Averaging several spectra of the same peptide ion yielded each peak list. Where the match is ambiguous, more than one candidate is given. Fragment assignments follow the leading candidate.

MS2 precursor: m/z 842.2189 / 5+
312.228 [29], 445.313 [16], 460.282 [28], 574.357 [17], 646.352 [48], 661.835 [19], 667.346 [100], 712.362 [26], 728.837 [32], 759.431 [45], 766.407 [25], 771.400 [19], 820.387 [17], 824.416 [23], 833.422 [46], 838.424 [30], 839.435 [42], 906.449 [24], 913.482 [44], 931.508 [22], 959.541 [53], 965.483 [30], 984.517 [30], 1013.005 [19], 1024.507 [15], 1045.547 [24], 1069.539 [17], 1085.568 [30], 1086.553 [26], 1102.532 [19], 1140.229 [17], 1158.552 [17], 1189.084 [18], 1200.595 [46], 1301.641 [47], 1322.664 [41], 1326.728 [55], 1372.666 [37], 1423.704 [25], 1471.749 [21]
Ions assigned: 445.313 = y4 | 574.357 = y5 | 931.508 = y8 | 1045.547 = y9 | 1322.664 = y12 | 661.835 = y12²⁺ | 1423.704 = y13 | 712.362 = y13²⁺ | 1024.507 = y27³⁺ | 1102.532 = y29³⁺ | 1140.229 = y30³⁺ | 1471.749 = b27²⁺ | 913.482 = y8-H2O | 771.400 = b8-H2O | 906.449 = b17-H2O²⁺
Top hit: IGSFEAALLAYVDRDHAPLMQEIN[Deamidated]QTGGYNDEIEGKLK
Certainty: 80%
Competing matches: IGSFEAALLAYVDR[Deamidated]DHAPLMQEINQTGGYNDEIEGKLK, probability 5%
Protein: ATP synthase subunit alpha (atpA, P0ABB0) | Protein positions: 464-501 | Taxon: Escherichia coli

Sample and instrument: The sample was obtained from Escherichia coli. Fragmented by HCD.